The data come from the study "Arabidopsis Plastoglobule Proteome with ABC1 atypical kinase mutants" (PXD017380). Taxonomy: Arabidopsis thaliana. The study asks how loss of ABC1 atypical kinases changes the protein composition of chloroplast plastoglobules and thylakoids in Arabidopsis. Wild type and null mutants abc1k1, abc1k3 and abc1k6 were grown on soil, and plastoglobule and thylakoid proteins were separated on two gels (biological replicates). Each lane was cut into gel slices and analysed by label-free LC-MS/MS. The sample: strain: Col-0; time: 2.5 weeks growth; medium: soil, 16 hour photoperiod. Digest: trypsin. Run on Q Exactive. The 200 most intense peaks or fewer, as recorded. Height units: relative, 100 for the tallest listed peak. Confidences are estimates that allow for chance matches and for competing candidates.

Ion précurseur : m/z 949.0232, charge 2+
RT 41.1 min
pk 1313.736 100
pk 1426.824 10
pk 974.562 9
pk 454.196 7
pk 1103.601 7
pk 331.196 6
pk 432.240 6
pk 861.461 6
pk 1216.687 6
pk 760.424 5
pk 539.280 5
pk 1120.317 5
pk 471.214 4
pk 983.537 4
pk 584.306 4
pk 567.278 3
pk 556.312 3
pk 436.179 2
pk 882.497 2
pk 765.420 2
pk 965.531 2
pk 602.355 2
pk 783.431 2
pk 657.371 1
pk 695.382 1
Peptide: GLANDLPLELTGTAVTPSK - 99%
Mods: none | Formula: C83H141N21O29 | Theoretical neutral mass: 1896.0204 Da | Precursor mass error: +6.0 ppm | Matched intensity: 88% | Bonds covered: 10 of 18 | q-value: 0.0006 | Source protein: Allene oxide cyclase 3, chloroplastic (AOC3, Q9LS01) | Location: 218-236 | Observed mass: 1896.032 Da | Residues whose order the peaks leave open: G1-D5, G12-T13, A14-V15, P17-K19
Peak identities:
y3 331.196
y4 432.240
y6 602.355
y8 760.424
y9 861.461
y10 974.562
y11 1103.601
y12 1216.687
y13 1313.736
y13 2+ 657.371
y14 1426.824
b5 471.214
b6 584.306
b5-NH3 454.196
b6-NH3 567.278
a6 556.312